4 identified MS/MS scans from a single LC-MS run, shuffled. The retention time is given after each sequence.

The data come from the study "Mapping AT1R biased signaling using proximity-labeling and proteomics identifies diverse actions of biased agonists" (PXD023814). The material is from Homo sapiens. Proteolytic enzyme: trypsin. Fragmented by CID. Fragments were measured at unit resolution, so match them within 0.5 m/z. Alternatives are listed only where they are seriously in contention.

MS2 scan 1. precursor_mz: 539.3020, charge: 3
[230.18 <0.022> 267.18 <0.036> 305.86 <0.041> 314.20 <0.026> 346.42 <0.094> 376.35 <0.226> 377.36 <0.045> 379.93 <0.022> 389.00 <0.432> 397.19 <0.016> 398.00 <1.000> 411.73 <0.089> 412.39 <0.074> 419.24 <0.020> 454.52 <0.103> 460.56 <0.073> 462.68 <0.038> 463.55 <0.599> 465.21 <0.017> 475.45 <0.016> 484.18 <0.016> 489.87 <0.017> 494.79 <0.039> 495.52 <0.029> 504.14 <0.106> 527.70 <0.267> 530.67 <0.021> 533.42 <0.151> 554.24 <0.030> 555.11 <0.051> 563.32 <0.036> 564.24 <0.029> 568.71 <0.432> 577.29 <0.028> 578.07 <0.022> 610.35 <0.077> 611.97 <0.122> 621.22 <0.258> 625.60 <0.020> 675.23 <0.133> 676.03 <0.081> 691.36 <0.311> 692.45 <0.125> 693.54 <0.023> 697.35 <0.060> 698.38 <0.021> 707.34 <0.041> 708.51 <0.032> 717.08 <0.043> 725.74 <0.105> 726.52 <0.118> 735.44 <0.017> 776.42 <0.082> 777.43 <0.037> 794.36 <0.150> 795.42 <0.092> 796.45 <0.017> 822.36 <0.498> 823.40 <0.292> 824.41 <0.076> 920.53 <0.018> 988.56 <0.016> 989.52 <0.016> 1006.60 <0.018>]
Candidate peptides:
1) (+229.16)-YGIQMPSFSK(+229.16) (secure, 99%)
Annotated peaks: y3++ at 305.86, b4++ at 346.42, y1 at 376.35, y1 13C at 377.36, y5++ at 398.00, b5++ at 411.73, y6++ at 463.55, b7-H2O++ at 494.79, b7++ at 504.14, y7++ at 527.70, precursor-H2O+++ at 533.42, b3 at 563.32, b8++ at 577.29, y3 at 610.35, b9++ at 621.22, b4 at 691.36, b4 13C at 692.45, y4 at 697.35, y4 13C at 698.38, y5-H2O at 776.42, y5 at 794.36, y5 13C at 795.42, b5 at 822.36, b5 13C at 823.40
Recorded at 53.6 min

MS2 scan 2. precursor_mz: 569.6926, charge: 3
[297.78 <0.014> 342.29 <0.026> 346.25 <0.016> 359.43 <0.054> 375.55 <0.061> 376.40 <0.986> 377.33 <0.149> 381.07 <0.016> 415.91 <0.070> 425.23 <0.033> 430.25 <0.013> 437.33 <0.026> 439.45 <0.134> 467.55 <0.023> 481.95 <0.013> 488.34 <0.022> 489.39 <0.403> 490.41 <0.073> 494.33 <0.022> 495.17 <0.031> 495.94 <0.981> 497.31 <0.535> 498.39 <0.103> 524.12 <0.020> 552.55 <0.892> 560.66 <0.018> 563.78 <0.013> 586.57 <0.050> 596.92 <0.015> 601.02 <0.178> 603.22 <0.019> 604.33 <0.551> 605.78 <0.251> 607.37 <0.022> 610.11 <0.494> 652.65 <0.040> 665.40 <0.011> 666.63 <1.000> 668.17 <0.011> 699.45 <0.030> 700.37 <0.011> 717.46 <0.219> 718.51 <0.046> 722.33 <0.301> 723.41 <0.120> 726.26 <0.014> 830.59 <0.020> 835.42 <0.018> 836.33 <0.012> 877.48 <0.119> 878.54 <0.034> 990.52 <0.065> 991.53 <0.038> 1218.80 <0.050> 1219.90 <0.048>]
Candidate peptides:
1) (+229.16)-GPIPPWLLDIK(+229.16) (secure, 99%)
Annotated peaks: y4++ at 359.43, y1 at 376.40, y1 13C at 377.33, y5++ at 415.91, b6++ at 439.45, y2 at 489.39, y2 13C at 490.41, b7++ at 495.94, b3 at 497.31, b3 13C at 498.39, b8++ at 552.55, b9-H2O++ at 601.02, y3 at 604.33, y8++ at 605.78, b9++ at 610.11, b10++ at 666.63, y4-H2O at 699.45, y4-H2O 13C at 700.37, y4 at 717.46, y4 13C at 718.51, y5 at 830.59, b6 at 877.48, b6 13C at 878.54, b7 at 990.52, b7 13C at 991.53, b9 at 1218.80, b9 13C at 1219.90
Recorded at 82.7 min

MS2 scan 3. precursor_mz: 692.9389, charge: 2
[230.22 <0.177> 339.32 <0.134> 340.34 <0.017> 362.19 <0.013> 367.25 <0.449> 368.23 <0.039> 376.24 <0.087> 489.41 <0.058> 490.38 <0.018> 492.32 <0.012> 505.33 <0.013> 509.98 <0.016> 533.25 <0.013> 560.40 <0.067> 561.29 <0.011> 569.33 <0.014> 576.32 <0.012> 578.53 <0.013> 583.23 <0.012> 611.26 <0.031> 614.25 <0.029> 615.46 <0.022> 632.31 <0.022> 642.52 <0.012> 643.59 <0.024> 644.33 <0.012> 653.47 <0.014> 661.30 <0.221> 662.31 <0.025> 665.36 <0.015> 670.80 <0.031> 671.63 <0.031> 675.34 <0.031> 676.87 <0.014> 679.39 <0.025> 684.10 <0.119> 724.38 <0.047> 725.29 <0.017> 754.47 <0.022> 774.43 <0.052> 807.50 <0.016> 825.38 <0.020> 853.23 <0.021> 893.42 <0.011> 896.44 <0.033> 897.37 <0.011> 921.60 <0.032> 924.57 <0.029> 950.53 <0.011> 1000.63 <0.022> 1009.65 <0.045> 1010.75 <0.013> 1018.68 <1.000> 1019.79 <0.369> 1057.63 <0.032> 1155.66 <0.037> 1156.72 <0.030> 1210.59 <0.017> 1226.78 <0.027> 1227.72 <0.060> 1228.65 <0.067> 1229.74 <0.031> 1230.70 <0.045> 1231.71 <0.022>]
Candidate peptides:
1) (+229.16)-HPFLTALK(+229.16) (secure, 99%)
Annotated peaks: a1 at 339.32, b1 at 367.25, b1 13C at 368.23, y1 at 376.24, y2 at 489.41, y2 13C at 490.38, y3 at 560.40, y3 13C at 561.29, b3 at 611.26, y4 at 661.30, y4 13C at 662.31, precursor-H2O++ at 684.10, b4 at 724.38, b4 13C at 725.29, y5 at 774.43, b6 at 896.44, b6 13C at 897.37, y6 at 921.60, y7-H2O at 1000.63, b7 at 1009.65, b7 13C at 1010.75, y7 at 1018.68, y7 13C at 1019.79
Recorded at 29.6 min

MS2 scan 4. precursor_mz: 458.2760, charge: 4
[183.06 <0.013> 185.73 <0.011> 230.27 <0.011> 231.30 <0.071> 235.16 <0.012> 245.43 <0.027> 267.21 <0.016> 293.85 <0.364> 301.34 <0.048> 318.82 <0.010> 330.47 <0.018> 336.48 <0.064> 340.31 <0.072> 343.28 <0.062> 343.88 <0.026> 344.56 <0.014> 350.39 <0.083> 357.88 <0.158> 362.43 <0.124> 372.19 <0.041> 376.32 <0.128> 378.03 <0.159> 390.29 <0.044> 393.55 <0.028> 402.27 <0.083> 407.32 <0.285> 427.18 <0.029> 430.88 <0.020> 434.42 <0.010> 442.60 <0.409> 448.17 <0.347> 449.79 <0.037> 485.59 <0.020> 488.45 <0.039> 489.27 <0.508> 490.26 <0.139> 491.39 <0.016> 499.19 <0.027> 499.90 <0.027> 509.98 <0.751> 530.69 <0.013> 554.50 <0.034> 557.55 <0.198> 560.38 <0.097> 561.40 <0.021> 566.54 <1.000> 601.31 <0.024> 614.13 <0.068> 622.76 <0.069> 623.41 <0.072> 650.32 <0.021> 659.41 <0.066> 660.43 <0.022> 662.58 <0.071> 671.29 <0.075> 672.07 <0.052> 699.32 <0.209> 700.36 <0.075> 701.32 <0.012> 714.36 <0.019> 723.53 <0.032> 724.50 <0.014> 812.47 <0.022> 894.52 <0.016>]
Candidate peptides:
1) (+229.16)-C(+57.02)VPLLTGHPHLK(+229.16) (secure, 99%)
Annotated peaks: b3++ at 293.85, b4++ at 350.39, y4++ at 362.43, y1 at 376.32, y8+++ at 378.03, b1 at 390.29, y2 or b2 at 489.27, y7++ at 509.98, b8++ at 554.50, y8-H2O++ at 557.55, y8++ at 566.54, y9++ at 622.76, b4 at 699.32, b4 13C at 700.36, y4 at 723.53, y4 13C at 724.50, b5 at 812.47
Recorded at 33.0 min